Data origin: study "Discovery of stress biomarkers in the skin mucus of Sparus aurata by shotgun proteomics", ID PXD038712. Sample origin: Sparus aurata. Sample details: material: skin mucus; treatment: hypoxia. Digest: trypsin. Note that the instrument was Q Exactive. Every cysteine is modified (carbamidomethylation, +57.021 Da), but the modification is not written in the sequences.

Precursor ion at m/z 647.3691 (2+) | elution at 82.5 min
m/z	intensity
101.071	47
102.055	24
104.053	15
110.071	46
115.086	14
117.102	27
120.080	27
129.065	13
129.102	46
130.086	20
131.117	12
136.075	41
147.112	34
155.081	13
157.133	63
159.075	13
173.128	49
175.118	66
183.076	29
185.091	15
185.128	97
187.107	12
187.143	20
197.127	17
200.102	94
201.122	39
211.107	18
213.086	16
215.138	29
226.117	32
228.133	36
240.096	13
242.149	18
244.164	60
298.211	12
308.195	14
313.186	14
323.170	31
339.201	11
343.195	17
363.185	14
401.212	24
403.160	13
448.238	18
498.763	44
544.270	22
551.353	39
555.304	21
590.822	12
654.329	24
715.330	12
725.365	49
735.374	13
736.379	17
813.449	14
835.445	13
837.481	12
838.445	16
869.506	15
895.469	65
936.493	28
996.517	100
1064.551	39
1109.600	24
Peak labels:
996.517: y9
185.128: b2
175.118: y1
895.469: y8
157.133: a2
725.365: y6
110.071: immonium H
498.763: y9++
551.353: b6-H2O
1109.600: y10
654.329: y5
555.304: y10++
448.238: y8++
242.149: int GLA
343.195: int AITG
838.445: y7
363.185: y6++
298.211: b3
590.822: y11++
Peptide call: IAITGLANHLDR - secure, 99%
Chemical formula: C56H96N18O17 | Calculated mass: 1292.7201 Da | Precursor mass error: +2.8 ppm | Explained intensity: 40% | Neutral mass: 1292.724 Da